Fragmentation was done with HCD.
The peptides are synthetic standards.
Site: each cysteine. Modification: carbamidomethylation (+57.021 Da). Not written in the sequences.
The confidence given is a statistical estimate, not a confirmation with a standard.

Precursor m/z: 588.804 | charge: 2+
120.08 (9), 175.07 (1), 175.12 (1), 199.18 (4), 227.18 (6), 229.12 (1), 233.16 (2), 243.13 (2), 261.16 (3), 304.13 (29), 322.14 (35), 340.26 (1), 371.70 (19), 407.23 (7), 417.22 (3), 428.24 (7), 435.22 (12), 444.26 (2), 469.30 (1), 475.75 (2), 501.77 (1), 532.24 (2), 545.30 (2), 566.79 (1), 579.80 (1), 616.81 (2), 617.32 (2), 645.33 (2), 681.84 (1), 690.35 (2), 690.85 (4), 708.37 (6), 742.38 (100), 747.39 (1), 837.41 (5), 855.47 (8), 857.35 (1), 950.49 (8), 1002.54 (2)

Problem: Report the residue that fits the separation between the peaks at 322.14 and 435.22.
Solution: The gap is 113.08, which matches leucine or isoleucine (L/I), residue mass 113.08.

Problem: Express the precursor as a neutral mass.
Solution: Applying (m/z − 1.00728) × 2 yields 1175.593 Da.

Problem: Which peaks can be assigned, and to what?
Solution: y1 +R 175.12; y3 +NQ 417.22; y4 +D 532.24; y5 +L 645.33; y6 +P 742.38; y6^2 371.70; y7 +L 855.47; y7^2 428.24; y8 +F 1002.54; y8^2 501.77; b2 +SS 175.07; b3 +F 322.14; b4 +L 435.22; b3-18 304.13; a4 407.23; p-18^2 579.80; internal LD 229.12; internal FL-28 233.16; internal FL 261.16; immonium F 120.08

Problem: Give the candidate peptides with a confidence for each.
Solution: SSFLPLDNQR
Estimated confidence: 99%

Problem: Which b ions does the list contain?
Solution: b2, b3 and b4.

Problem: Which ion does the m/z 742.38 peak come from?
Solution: The ion y6 accounts for m/z 742.38: the last 6 residues (PLDNQR), charge 1+.